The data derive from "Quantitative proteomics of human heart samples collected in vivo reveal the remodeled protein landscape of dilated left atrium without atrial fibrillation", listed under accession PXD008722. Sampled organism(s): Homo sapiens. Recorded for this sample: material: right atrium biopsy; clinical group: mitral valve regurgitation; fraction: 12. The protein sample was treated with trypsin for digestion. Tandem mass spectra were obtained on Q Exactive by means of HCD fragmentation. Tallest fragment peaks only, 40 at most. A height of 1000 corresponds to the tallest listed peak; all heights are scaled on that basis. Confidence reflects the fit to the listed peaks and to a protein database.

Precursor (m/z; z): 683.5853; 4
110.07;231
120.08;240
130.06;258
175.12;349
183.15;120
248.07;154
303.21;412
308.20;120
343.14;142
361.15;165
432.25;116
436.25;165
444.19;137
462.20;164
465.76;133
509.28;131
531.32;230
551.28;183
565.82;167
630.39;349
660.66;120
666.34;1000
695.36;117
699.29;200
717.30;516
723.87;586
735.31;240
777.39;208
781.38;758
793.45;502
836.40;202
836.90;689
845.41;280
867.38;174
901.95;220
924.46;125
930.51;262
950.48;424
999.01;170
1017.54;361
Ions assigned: y1 = 175.12; y2 = 303.21; y3 = 432.25; y4 = 531.32; y5 = 630.39; y6 = 793.45; y7 = 930.51; y7(2+) = 465.76; y8 = 1017.54; y8(2+) = 509.28; y9(2+) = 565.82; y12(2+) = 695.36; y13(2+) = 723.87; y14(2+) = 781.38; y15(2+) = 845.41; y16(2+) = 901.95; y17(2+) = 950.48; y18(2+) = 999.01; y18(3+) = 666.34; b2 = 248.07; b3 = 361.15; b4 = 462.20; b6 = 735.31; y15-H2O(2+) = 836.40; y15-NH3(2+) = 836.90; b3-H2O = 343.14; b4-H2O = 444.19; b6-H2O = 717.30; int. PPL = 308.20; int. PPLQ = 436.25; int. PPLQD = 551.28; imm. H = 110.07
Shortlist:
#1 C[Carbamidomethyl]SLTWSPPLQDGGSDISHYVVEKR	secure, 99%
Calculated monoisotopic mass: 2730.3072 Da | Backbone bonds with an ion: 19 of 23 | Protein: Titin (TTN, Q8WZ42) | Protein positions: 24663-24686 | Residues whose order the peaks leave open: C1-S2, W5-S6, G13-D15